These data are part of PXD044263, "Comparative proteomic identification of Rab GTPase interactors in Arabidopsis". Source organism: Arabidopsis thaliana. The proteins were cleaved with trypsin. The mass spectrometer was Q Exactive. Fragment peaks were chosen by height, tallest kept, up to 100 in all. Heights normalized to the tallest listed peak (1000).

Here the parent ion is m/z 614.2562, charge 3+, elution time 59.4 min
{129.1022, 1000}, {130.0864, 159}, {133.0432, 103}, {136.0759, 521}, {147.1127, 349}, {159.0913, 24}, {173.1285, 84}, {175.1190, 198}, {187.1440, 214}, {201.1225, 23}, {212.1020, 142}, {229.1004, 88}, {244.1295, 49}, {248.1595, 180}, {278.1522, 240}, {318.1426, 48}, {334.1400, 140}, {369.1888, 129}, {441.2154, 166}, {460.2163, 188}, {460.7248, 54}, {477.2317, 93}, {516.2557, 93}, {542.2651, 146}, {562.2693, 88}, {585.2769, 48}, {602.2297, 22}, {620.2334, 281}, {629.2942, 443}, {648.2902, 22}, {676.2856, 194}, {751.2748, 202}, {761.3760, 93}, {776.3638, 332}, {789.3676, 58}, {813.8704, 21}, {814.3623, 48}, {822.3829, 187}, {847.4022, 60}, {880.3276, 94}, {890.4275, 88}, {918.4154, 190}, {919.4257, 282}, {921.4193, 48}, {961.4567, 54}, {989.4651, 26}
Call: KDSEC[Carbamidomethyl]MENAFSTYMK (99%)
Modified residues: carbamidomethylation on C5
Chemical formula: C76H117N19O28S3
Monoisotopic mass: 1839.7478 Da
Share of listed intensity explained: 57%
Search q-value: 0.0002
Neutral mass: 1839.747 Da
Order not shown by the fragments: K1-D2, S3-C5
Annotation: y1-18 at 129.1022 | y1-17 at 130.0864 | imm C(cam) at 133.0432 | imm Y at 136.0759 | y1 at 147.1127 | b2 at 244.1295 | y2 at 278.1522 | y3 at 441.2154 | y4 at 542.2651 | b5-18 at 602.2297 | b5 at 620.2334 | y5 at 629.2942 | b6 at 751.2748 | y6 at 776.3638 | y7 at 847.4022 | b7 at 880.3276